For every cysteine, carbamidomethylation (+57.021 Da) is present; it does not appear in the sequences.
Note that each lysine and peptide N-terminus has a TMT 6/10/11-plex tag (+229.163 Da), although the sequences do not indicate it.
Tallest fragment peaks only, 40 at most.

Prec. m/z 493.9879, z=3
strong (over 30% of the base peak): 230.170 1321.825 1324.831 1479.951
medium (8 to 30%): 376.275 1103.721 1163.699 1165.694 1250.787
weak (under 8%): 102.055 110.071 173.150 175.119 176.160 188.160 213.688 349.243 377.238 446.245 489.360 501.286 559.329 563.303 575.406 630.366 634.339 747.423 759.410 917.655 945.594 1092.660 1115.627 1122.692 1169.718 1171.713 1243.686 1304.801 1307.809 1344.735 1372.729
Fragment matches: [(376.275, "y1 +K"), (917.655, "y4 +ALK"), (1103.721, "y6 +GE"), (377.238, "b1 +F"), (563.303, "b3 +GE"), (634.339, "b4 +A"), (747.423, "b5 +L"), (349.243, "a1"), (1479.951, "prec"), (102.055, "immonium E"), (230.170, "whole tag")]
Likeliest peptide: FGEALKK (0.90)
Modifications: only the fixed ones
Elemental formula: C61[13C]12H121N12[15N]3O16
Calculated mass: 1478.9429 Da
Source protein: N-alpha-acetyltransferase 15, NatA auxiliary subunit (NAA15, Q9BXJ9)
Location: 501-507
Taxon: Homo sapiens
Residues whose order the peaks leave open: G2-E3

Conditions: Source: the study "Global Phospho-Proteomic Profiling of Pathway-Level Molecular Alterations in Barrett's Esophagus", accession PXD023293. Organism of origin: Homo sapiens. Pilot study mapping proteome and phosphoproteome changes in Barrett's esophagus lesions versus paired adjacent normal squamous tissue and biopsies from non-Barrett's patients. Two cohorts of ten biopsies each (discovery, deeply fractionated; validation, shallow) were TMT-multiplexed, with phosphopeptide enrichment. Conditions of this sample: material: esophageal biopsy; multiplexed: Barrett's esophagus, paired adjacent normal and non-Barrett's control biopsies. Proteins were subjected to digestion with trypsin. Data were collected on Q Exactive HF-X. These are deconvoluted peaks, so an ion of higher charge, the precursor included, can appear at its 1+ m/z.